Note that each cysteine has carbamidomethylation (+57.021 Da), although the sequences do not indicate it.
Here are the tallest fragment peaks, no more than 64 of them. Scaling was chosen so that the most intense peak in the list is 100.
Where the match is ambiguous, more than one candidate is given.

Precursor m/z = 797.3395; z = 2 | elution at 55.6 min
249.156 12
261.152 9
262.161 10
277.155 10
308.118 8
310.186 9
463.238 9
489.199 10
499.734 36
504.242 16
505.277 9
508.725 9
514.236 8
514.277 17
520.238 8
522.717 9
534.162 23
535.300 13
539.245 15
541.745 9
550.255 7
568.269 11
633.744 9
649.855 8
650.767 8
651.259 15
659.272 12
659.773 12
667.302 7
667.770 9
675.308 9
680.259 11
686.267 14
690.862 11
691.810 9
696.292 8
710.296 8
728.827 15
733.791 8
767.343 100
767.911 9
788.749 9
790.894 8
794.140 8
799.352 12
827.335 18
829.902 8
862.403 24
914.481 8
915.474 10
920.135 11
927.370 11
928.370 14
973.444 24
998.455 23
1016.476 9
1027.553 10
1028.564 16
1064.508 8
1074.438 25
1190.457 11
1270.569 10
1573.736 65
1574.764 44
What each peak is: 261.152: y3+ | 539.245: y5+ | 767.343: y7+ | 927.370: y8+ | 1074.438: y9+ | 659.272: y11++ | 277.155: b2+ | 520.238: b4+ | 667.302: b5+ | 827.335: b6+ | 249.156: a2+ | 659.773: y11++ isotope
Match: LYQDFCPMYDGGK (prob. 99%)
PTMs: only the fixed ones; Theoretical neutral mass: 1592.6640 Da; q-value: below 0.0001; Source protein: Hypothetical lipoprotein (Fjoh_3066, A5FFE1); Location: 188-200; Protein's organism: Flavobacterium johnsoniae

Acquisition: Sampled organism(s): Flavobacterium johnsoniae. Proteolysis was carried out with trypsin. Measurements were performed with timsTOF Pro as the instrument.